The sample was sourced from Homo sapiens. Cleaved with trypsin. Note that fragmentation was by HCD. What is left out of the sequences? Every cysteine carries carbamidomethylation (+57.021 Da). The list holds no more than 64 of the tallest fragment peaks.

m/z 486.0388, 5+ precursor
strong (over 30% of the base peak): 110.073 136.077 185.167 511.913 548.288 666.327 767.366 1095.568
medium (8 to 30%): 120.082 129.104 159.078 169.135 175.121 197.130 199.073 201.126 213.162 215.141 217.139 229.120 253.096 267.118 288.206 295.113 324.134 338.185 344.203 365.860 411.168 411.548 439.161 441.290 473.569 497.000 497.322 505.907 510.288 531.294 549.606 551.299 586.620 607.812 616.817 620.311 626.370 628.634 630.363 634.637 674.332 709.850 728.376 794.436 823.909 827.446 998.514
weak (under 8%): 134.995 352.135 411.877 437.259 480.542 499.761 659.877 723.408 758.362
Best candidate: VLMYGSELDADHPGFKDNVYR
Posterior probability: 0.99
Other candidates: none
Formula: C108H160N28O34S
Neutral mass: 2425.158 Da
Fragment ions:
- imm. H, 110.07
- imm. F, 120.08
- imm. Y, 136.08
- y1, 175.12
- a2, 185.17
- int. LD-CO, 201.13
- b2, 213.16
- int. LD, 229.12
- int. DH, 253.10
- int. MY-CO, 267.12
- int. MY, 295.11
- int. ADH, 324.13
- y2, 338.19
- b3, 344.20
- int. MYG, 352.14
- y9^3, 365.86
- y10^3, 411.55
- y3, 437.26
- int. DADH, 439.16
- y12^3, 473.57
- y8^2, 499.76
- y13^3, 511.91
- y9^2, 548.29
- y14^3, 549.61
- y4, 551.30
- y10-H2O^2, 607.81
- y10^2, 616.82
- y5, 666.33
- y11^2, 674.33
- y12^2, 709.85
- y13-H2O^2, 758.36
- y13^2, 767.37
- y14^2, 823.91
- y8, 998.51
- y9, 1095.57